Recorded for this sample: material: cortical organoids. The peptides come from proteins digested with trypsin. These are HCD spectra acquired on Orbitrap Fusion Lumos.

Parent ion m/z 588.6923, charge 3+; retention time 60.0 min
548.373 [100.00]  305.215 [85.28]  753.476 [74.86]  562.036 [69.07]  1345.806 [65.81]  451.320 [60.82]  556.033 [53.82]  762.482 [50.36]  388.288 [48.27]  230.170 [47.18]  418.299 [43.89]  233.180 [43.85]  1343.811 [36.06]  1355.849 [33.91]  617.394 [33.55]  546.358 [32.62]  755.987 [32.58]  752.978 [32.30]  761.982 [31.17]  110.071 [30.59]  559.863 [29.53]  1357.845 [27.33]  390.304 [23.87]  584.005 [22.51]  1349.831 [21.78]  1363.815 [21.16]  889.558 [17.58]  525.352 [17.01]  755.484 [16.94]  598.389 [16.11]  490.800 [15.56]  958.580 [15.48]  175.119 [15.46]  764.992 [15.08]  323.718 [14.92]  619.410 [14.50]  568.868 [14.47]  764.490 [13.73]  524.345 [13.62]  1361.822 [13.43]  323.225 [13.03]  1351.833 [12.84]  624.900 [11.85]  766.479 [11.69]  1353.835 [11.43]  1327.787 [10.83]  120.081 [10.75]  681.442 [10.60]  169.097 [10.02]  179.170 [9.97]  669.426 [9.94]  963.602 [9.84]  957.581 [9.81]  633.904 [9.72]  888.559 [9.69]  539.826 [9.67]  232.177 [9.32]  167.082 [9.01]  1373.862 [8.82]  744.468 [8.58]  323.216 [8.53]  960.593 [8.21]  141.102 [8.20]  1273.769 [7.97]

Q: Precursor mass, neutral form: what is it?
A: It is 1763.055 Da, since (m/z − 1.00728) × 3 gives that value.

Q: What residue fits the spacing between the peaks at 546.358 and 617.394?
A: The difference is 71.036, which corresponds to alanine (A), residue mass 71.037.

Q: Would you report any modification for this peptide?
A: Yes (a TMTpro tag on the N-terminus, a TMTpro tag on K4, phosphorylation on S5 and a TMTpro tag on K7).

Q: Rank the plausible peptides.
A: [TMTpro]-LQAK[TMTpro]S[Phospho]PK[TMTpro]
P(correct): 99%

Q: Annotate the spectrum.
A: {"cleaved tag": 305.215, "a(1)": 390.304, "b(1)": 418.299, "y(1)": 451.320, "b(4) 2+": 525.352, "b(2)": 546.358, "y(2)": 548.373, "precursor-H3PO4 3+": 556.033, "b(5)-H3PO4 2+": 559.863, "b(3)": 617.394, "y(6)-H3PO4 2+": 624.900}

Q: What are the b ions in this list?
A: b1, b2, b3 and b4.